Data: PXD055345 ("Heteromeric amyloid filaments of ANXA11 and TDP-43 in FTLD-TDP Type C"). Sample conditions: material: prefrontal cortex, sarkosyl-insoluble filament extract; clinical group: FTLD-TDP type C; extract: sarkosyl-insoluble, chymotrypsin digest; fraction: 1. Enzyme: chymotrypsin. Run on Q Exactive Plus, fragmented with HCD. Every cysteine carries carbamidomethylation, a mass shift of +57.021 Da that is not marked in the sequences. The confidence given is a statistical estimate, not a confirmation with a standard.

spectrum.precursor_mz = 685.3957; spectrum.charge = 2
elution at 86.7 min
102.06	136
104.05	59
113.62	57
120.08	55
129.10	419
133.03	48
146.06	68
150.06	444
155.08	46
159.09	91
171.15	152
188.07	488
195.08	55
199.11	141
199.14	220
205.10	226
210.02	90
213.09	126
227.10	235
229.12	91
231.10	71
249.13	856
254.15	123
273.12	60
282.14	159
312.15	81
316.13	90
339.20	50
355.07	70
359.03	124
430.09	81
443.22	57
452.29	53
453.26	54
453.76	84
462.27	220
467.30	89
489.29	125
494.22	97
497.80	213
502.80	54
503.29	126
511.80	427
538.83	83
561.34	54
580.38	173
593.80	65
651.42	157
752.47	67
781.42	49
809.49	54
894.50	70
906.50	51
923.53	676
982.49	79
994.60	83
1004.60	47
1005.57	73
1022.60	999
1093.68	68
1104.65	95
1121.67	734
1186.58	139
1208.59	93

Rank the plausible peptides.
KLGPALATGNVVVM (confidence 99%)

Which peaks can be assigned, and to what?
- b(11), 1022.60
- y(2), 249.13
- b(12), 1121.67
- b(10), 923.53
- y(1), 150.06
- b(11)^2, 511.80
- internal VV, 199.14
- b(10)^2, 462.27
- b(6), 580.38
- b(7), 651.42
- internal VV-CO, 171.15
- b(11)-NH3^2, 503.29
- b(12)-NH3, 1104.65
- b(5), 467.30
- b(10)-NH3^2, 453.76
- a(11), 994.60
- b(11)-NH3, 1005.57
- a(12), 1093.68
- b(8), 752.47
- internal TGN, 273.12
- imm M, 104.05
- b(11)-H2O^2, 502.80
- b(12)^2, 561.34
- b(9), 809.49
- b(10)-H2O^2, 453.26
- b(10)-NH3, 906.50
- internal LGPA, 339.20
- internal GP, 155.08